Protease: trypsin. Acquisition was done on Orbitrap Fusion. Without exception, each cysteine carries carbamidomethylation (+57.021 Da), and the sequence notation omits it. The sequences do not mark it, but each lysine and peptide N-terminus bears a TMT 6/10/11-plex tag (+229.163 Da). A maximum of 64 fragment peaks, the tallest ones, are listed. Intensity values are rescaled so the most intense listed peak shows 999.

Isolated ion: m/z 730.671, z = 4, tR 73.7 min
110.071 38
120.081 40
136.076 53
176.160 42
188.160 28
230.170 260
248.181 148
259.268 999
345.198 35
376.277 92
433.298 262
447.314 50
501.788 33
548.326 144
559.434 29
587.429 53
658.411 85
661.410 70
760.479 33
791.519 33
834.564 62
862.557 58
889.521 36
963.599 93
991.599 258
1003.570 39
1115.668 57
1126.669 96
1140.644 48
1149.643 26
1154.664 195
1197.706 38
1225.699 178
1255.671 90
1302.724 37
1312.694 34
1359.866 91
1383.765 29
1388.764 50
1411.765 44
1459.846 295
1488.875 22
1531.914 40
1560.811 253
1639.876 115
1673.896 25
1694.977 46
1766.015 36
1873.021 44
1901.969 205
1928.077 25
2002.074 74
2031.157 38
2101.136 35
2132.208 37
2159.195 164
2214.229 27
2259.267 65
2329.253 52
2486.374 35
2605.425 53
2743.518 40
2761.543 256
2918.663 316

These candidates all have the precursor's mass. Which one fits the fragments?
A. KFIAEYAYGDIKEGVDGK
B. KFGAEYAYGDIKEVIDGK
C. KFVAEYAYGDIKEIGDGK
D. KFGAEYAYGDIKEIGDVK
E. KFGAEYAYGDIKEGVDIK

B
Ion matches (b and y): 6 for A, 21 for B, 4 for C, 17 for D and 17 for E.

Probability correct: 99%
Annotated peaks:
m/z 120.081: imm F
m/z 136.076: imm Y
m/z 230.170: intact tag
m/z 376.277: y1
m/z 433.298: y2
m/z 548.326: y3
m/z 559.434: a1
m/z 587.429: b1
m/z 661.410: y4
m/z 760.479: y5
m/z 791.519: b3
m/z 834.564: a4
m/z 862.557: b4
m/z 889.521: y6
m/z 963.599: a5
m/z 991.599: b5
m/z 1126.669: a6
m/z 1154.664: b6
m/z 1197.706: a7
m/z 1225.699: b7
m/z 1359.866: y8
m/z 1388.764: b8
m/z 1531.914: y10
m/z 1560.811: b10
m/z 1673.896: b11
m/z 1694.977: y11
m/z 1766.015: y12
m/z 2031.157: b12
m/z 2259.267: b14